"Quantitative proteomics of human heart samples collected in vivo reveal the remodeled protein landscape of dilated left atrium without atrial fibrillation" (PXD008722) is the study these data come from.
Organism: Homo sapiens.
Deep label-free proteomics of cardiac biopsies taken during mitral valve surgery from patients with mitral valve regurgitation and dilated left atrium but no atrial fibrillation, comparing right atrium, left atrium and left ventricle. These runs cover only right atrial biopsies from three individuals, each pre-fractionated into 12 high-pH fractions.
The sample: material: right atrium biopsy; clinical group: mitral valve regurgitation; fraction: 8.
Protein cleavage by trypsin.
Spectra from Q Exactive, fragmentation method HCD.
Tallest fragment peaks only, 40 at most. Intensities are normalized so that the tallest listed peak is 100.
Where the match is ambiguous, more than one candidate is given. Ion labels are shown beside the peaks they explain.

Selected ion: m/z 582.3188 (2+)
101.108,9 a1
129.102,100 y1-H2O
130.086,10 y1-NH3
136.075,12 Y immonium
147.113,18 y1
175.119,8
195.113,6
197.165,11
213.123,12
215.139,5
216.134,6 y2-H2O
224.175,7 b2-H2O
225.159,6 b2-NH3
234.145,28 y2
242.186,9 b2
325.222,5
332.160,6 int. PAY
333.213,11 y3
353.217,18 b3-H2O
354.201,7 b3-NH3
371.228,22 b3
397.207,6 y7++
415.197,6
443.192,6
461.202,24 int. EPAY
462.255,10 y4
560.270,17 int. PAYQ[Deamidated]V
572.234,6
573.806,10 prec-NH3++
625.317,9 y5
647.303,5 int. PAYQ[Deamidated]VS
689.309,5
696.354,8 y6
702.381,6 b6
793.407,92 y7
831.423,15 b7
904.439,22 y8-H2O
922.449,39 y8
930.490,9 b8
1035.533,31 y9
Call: KLEPAYQ[Deamidated]VSK [confident, 99%]
PTMs: deamidation on Q7
Elemental formula: C53H86N12O17
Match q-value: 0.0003
Measured neutral mass: 1162.623 Da
Order not fixed by the main ion series: none